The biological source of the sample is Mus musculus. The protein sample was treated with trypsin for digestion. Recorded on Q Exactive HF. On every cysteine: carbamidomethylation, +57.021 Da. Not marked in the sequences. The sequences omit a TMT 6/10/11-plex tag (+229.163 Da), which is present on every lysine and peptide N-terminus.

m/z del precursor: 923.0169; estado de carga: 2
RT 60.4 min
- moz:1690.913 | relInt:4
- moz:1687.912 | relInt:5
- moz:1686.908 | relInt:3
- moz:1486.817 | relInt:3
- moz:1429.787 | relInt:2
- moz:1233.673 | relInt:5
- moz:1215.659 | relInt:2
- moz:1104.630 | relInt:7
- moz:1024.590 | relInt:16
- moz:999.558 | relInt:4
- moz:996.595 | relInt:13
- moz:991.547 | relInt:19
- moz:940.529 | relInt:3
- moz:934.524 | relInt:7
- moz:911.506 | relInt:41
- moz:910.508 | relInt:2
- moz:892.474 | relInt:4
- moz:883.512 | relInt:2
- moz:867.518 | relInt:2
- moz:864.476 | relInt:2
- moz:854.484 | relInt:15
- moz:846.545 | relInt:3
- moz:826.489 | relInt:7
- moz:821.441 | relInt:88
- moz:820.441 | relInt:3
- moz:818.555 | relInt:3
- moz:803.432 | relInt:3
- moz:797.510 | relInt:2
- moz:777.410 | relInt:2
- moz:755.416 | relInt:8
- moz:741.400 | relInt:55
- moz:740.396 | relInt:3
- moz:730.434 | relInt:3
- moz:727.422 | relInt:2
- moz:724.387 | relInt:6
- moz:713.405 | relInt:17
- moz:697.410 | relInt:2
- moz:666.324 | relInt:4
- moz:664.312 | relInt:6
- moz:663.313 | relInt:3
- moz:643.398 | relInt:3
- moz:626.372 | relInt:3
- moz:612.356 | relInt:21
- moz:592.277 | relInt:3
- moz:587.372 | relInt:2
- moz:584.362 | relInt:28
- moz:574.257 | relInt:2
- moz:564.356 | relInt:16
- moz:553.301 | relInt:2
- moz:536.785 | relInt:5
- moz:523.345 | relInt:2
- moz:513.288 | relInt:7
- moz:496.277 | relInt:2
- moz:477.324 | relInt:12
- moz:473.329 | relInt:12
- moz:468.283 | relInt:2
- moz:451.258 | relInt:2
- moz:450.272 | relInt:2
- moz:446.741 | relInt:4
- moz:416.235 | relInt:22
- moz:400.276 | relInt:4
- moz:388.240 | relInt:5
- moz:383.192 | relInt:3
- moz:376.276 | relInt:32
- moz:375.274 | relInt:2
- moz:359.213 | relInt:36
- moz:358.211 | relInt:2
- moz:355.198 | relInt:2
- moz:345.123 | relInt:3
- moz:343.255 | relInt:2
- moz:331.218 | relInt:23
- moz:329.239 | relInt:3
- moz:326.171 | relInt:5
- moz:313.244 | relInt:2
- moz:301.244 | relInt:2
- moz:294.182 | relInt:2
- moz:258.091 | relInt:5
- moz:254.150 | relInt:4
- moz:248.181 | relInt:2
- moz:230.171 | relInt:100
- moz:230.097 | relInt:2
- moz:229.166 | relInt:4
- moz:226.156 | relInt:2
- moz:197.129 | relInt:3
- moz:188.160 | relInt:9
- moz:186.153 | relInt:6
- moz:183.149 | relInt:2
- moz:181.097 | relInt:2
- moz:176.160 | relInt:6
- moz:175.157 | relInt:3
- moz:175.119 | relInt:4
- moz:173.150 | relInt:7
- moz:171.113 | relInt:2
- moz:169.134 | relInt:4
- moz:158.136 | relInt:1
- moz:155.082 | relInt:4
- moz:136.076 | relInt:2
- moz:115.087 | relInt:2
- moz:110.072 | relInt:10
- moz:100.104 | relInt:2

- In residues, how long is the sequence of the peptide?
  Residues: 13.

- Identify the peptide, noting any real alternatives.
  EGPVEIGLPCSTK (0.99)

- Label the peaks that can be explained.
  230.17 tag ion | 821.44 y(5) | 741.40 b(5) | 911.51 b(7) | 359.21 b(1) | 376.28 y(1) | 584.36 a(4) | 331.22 a(1) | 416.24 b(2) | 612.36 b(4) | 991.55 y(7) | 713.41 a(5) | 564.36 y(3) | 1024.59 b(8) | 854.48 b(6) | 996.60 a(8) | 477.32 y(2) | 513.29 b(3) | 934.52 y(6) | 826.49 a(6) | 1104.63 y(8) | 724.39 y(4) | 258.09 internal PC | 326.17 internal PVE | 1233.67 y(9) | 388.24 a(2) | 155.08 internal GP | 169.13 internal PV-CO | 254.15 internal GPV | 383.19 internal GPVE | 197.13 internal PV | 803.43 y(5)-H2O | 1486.82 y(12) | 345.12 internal PCS | 496.28 y(7)^2+ | 230.10 internal PC-CO | 1429.79 y(11) | 171.11 internal IG | 883.51 a(7) | 1215.66 y(9)-H2O

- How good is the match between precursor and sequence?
  With a calculated m/z of 923.0132, the error comes to +4.0 ppm.